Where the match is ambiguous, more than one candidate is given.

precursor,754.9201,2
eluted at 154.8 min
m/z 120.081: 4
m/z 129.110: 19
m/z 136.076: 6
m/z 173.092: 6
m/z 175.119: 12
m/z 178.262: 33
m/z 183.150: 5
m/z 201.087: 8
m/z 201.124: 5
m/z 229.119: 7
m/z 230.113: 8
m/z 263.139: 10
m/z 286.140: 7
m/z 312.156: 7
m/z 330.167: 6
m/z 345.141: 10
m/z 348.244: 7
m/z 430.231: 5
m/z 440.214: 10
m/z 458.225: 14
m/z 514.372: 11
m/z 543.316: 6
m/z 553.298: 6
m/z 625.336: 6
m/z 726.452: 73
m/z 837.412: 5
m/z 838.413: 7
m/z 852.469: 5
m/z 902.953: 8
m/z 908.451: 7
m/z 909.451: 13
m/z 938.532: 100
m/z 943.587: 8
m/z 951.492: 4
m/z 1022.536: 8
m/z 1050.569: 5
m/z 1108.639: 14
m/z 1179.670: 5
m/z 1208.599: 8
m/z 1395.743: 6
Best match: LDTAGIPDPDLIIR
Certainty: confident, 99%
Molecular formula: C67H113N17O22; Mass error: +0.7 ppm; Bonds covered: 9 of 13; Source protein: Isoprenyl transferase (uppS, Q2K8Y3); Residues: 141-154; Order not fixed by the main ion series: P7-D8, P9-D10
Marked peaks:
173.092 internal-TA
175.119 y1
201.124 a2
229.119 b2
230.113 internal-TAG
312.156 b3-H2O
330.167 b3
345.141 internal-DTAG
430.231 a5
440.214 b5-H2O
458.225 b5
514.372 y4
553.298 b6-H2O
726.452 y6
938.532 y8
1108.639 y10
1179.670 y11
1395.743 y13

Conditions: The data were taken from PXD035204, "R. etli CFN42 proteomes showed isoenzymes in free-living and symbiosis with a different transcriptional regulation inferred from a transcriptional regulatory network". The material is from Rhizobium etli CFN 42. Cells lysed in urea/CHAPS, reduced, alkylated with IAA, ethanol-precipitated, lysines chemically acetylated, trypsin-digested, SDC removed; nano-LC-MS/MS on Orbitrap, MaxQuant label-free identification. Sample conditions: strain: CFN42; material: free-living cells; setting: free-living culture; time: 6 h growth; medium: minimal medium with ammonium chloride and succinate. Digest: trypsin. Fragmentation: HCD; instrument: LTQ.